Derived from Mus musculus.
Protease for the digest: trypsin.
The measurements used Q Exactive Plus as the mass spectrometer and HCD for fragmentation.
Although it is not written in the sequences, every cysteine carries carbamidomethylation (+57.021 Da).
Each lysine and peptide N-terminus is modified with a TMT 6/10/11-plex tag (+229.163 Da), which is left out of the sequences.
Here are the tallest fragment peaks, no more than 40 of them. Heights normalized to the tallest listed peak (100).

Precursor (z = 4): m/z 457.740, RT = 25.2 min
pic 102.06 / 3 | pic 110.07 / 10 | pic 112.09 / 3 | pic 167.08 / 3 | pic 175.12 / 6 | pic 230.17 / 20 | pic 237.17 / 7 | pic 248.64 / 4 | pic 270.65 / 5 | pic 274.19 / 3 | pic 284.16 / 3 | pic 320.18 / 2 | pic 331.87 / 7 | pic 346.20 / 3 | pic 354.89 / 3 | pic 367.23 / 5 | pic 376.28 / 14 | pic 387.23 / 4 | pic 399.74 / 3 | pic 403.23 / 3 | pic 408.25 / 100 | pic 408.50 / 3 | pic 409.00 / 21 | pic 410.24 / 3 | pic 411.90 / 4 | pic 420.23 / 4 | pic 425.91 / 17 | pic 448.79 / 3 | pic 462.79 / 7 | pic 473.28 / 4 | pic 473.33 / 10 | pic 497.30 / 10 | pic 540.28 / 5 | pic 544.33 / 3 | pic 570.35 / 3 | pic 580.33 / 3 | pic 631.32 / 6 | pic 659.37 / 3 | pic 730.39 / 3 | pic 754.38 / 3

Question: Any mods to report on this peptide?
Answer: Reportable modification: yes; phosphorylation on S5 and phosphorylation on S7.

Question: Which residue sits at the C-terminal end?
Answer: Residue: lysine (K).

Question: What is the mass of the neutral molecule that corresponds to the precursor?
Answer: Neutral mass: 1826.931 Da; formula: (m/z − 1.00728) × 4.

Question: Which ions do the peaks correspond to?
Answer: 376.28 is y1, 473.33 is y2, 237.17 is y2(2+), 631.32 is y6(2+), 367.23 is b1, 248.64 is b2(2+), 284.16 is b3(2+), 462.79 is b4(2+), 497.30 is b5-H3PO4(2+), 102.06 is Imm-E, 110.07 is Imm-H, 230.17 is intact tag

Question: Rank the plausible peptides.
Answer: HEAKS[Phospho]PS[Phospho]PK
Match confidence: high
Also possible: none close